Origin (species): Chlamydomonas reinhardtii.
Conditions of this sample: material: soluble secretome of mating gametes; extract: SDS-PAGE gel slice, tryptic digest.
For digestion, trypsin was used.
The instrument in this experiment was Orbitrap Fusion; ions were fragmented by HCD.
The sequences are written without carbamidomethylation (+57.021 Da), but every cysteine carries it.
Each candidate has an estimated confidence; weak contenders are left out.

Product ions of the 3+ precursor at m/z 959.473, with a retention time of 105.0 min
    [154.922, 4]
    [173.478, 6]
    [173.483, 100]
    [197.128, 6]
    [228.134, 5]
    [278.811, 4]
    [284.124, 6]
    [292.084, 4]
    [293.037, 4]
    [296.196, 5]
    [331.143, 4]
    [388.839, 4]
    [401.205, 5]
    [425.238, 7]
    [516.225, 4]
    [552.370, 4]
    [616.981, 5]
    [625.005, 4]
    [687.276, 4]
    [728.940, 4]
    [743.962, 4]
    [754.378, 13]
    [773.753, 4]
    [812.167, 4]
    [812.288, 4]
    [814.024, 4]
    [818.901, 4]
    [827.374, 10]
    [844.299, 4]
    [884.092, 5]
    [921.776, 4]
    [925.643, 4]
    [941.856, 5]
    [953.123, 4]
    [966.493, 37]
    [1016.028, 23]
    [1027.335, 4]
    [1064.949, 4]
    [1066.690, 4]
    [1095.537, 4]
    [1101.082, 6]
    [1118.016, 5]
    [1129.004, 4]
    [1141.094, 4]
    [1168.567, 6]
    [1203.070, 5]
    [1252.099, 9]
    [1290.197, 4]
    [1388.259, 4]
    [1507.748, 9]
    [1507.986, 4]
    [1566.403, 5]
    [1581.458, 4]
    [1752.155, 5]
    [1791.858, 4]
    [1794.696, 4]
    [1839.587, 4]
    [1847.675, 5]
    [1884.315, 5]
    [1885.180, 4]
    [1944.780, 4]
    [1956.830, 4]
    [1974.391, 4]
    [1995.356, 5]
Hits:
  ICQNCGLVPVVEPEILIDGNHSQER (probable, 90%)
Mods: only the fixed ones; Intensity explained: 29%; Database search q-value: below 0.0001; Protein match: fructose-bisphosphate aldolase (CHLRE_02g093450v5, A8I9H5); Protein positions: 166-190; Order not shown by the fragments: C2-N4, G6-L7, P9-V11, P13-I15, L16-D18, G19-R25
Peak identities: 827.374 y7; 1168.567 y10; 1507.748 y13; 754.378 y13 2+; 818.901 y14 2+; 966.493 y17 2+; 1016.028 y18 2+; 1101.082 y20 2+; 921.776 y24 3+; 516.225 b4; 296.196 VPV internal; 331.143 CGL internal; 425.238 PVVE internal